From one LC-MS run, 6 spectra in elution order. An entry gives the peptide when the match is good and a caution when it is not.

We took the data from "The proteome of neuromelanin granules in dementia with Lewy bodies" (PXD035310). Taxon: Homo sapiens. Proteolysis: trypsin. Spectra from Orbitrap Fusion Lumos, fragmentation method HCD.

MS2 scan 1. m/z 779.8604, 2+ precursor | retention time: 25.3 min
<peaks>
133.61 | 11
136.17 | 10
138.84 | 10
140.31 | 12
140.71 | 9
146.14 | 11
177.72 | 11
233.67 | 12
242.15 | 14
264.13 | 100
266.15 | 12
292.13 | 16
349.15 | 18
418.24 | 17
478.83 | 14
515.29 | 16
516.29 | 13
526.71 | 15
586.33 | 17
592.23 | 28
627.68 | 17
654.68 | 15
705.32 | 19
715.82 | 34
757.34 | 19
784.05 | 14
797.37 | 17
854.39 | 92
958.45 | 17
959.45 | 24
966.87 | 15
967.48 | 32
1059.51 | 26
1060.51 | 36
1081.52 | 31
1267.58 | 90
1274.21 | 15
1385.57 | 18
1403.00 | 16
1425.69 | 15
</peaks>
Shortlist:
1) (cam)-AYGENIGYSEKDR (confidence 85%)
PTMs: carbamidomethylation on the N-terminus | Elemental formula: C66H99N19O25 | Calculated monoisotopic mass: 1557.7060 Da | Measured neutral mass: 1557.706 Da
Labelled peaks: 264.13 a2, 854.39 y7, 1267.58 y11, 715.82 y12²⁺, 967.48 y8, 1081.52 y9, 592.23 b5, 705.32 b6, 349.15 b3, 797.37 y6, 418.24 y3, 292.13 b2

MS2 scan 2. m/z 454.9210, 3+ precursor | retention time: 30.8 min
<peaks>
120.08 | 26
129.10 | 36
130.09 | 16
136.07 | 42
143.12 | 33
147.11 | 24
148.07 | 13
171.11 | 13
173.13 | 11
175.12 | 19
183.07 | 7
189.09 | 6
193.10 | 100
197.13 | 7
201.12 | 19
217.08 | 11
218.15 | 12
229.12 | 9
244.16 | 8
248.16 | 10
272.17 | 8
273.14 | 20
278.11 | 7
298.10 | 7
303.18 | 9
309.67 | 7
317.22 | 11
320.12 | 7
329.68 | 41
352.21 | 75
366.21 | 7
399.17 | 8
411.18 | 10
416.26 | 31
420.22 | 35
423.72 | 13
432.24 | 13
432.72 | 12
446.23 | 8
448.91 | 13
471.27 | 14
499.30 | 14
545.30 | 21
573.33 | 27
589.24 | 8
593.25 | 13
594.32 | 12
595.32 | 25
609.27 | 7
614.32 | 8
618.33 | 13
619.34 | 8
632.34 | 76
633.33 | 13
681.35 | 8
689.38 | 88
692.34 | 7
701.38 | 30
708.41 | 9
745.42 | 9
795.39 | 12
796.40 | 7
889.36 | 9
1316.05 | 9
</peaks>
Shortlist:
1) (cam)-RKEFLSELQR (confidence 35%)
2) RK(cam)EFLSELQR (confidence 20%)
3) RKE(cam)FLSELQR (confidence 15%)
Same sequence; the site is what is uncertain.
Measured neutral mass: 1361.741 Da
Labelled peaks for the first candidate: 632.34 y5, 416.26 y3, 120.08 Imm-F, 545.30 y4, 175.12 y1, 471.27 b3, 448.91 parent-H2O³⁺, 618.33 b4, 303.18 y2, 745.42 y6, 614.32 y5-H2O, 309.67 b4²⁺, 366.21 b5²⁺

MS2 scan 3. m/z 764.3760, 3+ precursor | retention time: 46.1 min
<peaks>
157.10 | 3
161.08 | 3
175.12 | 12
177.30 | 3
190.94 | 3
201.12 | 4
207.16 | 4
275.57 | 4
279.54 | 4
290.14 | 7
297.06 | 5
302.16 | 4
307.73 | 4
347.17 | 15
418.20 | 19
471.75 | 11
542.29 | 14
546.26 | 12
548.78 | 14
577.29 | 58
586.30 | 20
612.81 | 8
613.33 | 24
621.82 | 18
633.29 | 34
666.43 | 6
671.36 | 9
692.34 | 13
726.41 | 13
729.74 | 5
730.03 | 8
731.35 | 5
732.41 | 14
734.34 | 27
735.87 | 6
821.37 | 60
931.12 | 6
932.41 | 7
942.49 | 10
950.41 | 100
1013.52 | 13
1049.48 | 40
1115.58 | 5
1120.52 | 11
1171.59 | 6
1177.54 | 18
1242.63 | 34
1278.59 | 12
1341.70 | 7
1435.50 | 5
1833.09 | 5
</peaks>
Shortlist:
1) K(cm)AEGVALTNATGAVESTSQAGDR (confidence 65%)
Measured neutral mass: 2290.106 Da
Labelled peaks: 950.41 y9, 821.37 y8, 577.29 b12-H2O²⁺, 1049.48 y10, 633.29 y6, 1242.63 b13, 734.34 y7, 586.30 b12²⁺, 418.20 y4, 1177.54 y12, 621.82 b13²⁺, 347.17 y3, 548.78 b11-H2O²⁺, 1013.52 b10, 1278.59 y13, 546.26 y5, 175.12 y1, 471.75 b9²⁺, 1120.52 y11, 942.49 b9, 671.36 b14²⁺, 612.81 b13-H2O²⁺, 1341.70 b14, 932.41 y9-H2O, 290.14 y2, 1171.59 b12, 735.87 b15²⁺, 157.10 int GV

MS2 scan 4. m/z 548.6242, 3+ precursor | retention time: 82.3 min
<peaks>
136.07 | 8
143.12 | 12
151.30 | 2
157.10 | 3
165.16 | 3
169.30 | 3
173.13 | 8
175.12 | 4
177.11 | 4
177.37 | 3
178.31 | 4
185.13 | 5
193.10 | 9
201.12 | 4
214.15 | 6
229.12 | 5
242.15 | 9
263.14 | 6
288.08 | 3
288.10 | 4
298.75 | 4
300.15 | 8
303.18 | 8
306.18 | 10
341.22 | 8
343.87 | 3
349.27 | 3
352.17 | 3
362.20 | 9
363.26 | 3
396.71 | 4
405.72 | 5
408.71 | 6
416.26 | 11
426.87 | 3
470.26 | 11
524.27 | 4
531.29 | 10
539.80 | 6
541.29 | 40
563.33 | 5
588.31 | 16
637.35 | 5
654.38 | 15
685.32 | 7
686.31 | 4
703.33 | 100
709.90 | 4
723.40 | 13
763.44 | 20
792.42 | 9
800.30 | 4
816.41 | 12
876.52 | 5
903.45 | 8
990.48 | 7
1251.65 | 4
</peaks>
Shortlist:
1) (cam)-LAVEALSSLDGDLAGR (confidence 70%)
Measured neutral mass: 1642.851 Da
Labelled peaks: 703.33 y7, 541.29 b5, 588.31 y6, 654.38 b6, 723.40 b7-H2O, 816.41 y8, 143.12 a1, 416.26 y4, 470.26 b4, 531.29 y5, 242.15 b2, 300.15 int AVE, 903.45 y9, 303.18 y3, 173.13 int LS-CO, 341.22 b3, 685.32 y7-H2O, 990.48 y10, 214.15 a2, 408.71 y8²⁺, 229.12 int VE, 185.13 int AL, 175.12 y1, 201.12 int LS, 686.31 y7-NH3, 288.08 int DGD, 352.17 y7²⁺

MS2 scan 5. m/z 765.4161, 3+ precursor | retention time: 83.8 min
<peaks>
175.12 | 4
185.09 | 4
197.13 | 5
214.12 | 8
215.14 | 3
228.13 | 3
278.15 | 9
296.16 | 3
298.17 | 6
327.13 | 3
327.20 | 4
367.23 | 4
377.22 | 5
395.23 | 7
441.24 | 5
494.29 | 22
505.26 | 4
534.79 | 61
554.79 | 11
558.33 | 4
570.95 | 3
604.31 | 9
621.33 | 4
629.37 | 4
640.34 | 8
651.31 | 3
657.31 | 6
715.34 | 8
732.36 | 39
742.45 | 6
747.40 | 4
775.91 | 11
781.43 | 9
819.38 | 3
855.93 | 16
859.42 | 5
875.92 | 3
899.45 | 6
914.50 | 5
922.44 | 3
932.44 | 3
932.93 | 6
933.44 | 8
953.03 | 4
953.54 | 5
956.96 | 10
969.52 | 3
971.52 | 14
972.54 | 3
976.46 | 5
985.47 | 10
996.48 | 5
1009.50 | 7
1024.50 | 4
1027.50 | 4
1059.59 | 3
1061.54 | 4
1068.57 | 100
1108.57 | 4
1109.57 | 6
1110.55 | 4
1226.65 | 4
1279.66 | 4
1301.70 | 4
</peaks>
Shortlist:
1) GLDPGKQYHVAIDVVPVDSKR with an M+1 precursor (confidence 35%)
Measured neutral mass: 2293.226 Da (M+1 peak)
Labelled peaks: 640.34 b12²⁺, 996.48 b9, 859.42 b8, 1279.66 b12, 175.12 y1

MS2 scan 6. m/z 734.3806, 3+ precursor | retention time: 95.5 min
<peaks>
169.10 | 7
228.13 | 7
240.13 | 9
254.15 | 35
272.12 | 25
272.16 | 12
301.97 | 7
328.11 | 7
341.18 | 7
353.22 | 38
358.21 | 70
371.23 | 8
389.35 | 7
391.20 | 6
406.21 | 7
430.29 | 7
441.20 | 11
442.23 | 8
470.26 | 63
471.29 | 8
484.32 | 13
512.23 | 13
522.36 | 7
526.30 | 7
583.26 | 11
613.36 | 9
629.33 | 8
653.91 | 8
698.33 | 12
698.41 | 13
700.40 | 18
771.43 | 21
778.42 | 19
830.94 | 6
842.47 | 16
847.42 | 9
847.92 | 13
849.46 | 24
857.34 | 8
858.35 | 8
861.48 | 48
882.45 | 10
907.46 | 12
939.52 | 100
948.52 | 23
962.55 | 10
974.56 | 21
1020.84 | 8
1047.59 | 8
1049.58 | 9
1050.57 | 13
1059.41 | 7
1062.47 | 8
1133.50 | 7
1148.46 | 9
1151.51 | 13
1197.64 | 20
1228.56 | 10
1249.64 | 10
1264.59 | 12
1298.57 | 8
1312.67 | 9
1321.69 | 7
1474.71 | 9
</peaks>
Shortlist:
1) (cam)-LTVPDDIAANC(cam)IYLNIPNK (confidence 75%)
Measured neutral mass: 2200.120 Da
Labelled peaks: 358.21 y3, 861.48 y7, 353.22 b3-H2O, 254.15 b2-H2O, 974.56 y8, 698.41 y6, 512.23 int PDDIA, 698.33 b6, 272.16 b2, 441.20 int PDDI, 882.45 b8, 371.23 b3, 471.29 y4, 328.11 int PDD, 341.18 y3-NH3, 391.20 int YLN